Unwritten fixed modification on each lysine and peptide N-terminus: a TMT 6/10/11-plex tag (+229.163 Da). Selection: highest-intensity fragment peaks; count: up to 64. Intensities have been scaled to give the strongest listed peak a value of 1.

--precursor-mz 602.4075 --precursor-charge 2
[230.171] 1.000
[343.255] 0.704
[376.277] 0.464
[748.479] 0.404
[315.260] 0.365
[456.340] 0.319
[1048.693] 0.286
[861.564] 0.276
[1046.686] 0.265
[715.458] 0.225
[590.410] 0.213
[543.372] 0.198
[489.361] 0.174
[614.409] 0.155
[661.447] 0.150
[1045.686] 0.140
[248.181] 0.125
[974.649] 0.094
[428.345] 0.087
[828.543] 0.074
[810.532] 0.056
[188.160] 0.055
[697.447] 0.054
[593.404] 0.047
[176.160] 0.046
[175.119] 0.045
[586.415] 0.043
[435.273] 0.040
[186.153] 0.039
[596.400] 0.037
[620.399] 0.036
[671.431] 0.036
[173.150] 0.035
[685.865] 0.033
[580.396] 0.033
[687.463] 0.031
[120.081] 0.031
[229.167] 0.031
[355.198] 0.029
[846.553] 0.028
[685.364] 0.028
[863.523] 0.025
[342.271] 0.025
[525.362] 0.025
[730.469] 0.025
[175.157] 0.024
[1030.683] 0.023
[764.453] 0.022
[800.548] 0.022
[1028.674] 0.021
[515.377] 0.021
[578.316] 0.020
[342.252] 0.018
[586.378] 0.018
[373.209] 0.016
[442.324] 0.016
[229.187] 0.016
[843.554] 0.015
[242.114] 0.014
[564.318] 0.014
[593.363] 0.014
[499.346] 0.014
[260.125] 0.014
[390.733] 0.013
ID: LISATIK (99%)
Elemental formula: C50[13C]8H104N10[15N]2O14
Error: +0.0 ppm
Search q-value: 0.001
Neutral mass: 1202.800 Da
Order taken from the database: none
Identified fragments: 376.277: y1, 489.361: y2, 590.410: y3, 661.447: y4, 748.479: y5, 861.564: y6, 343.255: b1, 456.340: b2, 543.372: b3, 614.409: b4, 715.458: b5, 828.543: b6, 730.469: y5-18, 843.554: y6-18, 525.362: b3-18, 596.400: b4-18, 697.447: b5-18, 810.532: b6-18, 315.260: a1, 428.345: a2, 515.377: a3, 586.415: a4, 687.463: a5, 800.548: a6, 593.404: p-18(2+), 242.114: SAT-18 internal, 260.125: SAT internal, 373.209: ISAT internal, 230.171: whole tag

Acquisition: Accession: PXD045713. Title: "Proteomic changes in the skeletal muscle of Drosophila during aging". Source species: Drosophila melanogaster. Sample details: run type: fraction series; strain: w1118; material: thorax (skeletal muscle), male; mixed conditions: age 1 week and 8 weeks; fraction: 15. Digest: trypsin. For these measurements the instrument was Orbitrap Fusion and fragmentation was done by HCD.